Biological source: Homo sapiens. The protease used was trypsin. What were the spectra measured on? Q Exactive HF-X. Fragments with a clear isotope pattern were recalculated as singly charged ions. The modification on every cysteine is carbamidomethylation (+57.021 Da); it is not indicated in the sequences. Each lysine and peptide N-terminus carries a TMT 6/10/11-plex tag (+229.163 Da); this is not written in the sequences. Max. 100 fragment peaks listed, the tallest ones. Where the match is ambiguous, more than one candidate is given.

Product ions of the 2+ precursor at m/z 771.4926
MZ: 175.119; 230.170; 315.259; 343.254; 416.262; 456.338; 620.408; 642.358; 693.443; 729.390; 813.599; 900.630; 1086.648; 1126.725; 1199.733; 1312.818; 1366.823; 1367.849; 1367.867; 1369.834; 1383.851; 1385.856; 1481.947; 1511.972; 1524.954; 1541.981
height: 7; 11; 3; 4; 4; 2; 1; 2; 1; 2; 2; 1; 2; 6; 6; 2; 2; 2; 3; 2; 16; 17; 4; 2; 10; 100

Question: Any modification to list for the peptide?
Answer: Negative.

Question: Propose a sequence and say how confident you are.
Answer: ILKSPEIQR
Confidence: firm

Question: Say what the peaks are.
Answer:
175.119	y1
416.262	y3
642.358	y5
729.390	y6
1086.648	y7
1199.733	y8
343.254	b1
456.338	b2
813.599	b3
900.630	b4
1126.725	b6
620.408	b7++
1367.867	b8
315.259	a1
1541.981	precursor
230.170	intact tag

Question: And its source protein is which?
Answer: Large ribosomal subunit protein uL4 (RPL4, P36578), residues 292 to 300.